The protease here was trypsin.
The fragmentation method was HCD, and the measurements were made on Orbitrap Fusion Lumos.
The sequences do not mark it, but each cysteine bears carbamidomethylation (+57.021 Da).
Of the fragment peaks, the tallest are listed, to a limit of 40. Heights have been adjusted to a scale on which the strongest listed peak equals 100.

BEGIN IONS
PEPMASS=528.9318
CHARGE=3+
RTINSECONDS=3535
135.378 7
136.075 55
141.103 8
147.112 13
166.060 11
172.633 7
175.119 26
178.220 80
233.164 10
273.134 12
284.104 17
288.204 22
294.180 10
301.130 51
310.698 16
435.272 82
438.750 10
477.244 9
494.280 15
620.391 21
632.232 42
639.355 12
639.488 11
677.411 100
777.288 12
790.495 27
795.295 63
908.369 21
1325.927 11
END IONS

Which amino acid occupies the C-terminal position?
R, that is, arginine.

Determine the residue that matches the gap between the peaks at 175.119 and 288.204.
The residue matching the gap of 113.085 is leucine or isoleucine (L/I), residue mass 113.084.

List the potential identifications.
1) YHSDEYIK(+114.04)FLR, probability 0.99

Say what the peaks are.
136.075 → imm Y
175.119 → y1
273.134 → a2
288.204 → y2
301.130 → b2
435.272 → y3
632.232 → b5
677.411 → y4
777.288 → b6-H2O
790.495 → y5
795.295 → b6

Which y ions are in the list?
y1, y2, y3, y4 and y5.

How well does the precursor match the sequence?
The deviation from the calculated m/z of 528.9317 is +0.2 ppm.

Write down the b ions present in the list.
b2, b5 and b6.

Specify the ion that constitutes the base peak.
m/z: 677.411 | Ion: y4 | Description: the last 4 residues (KFLR), charge 1+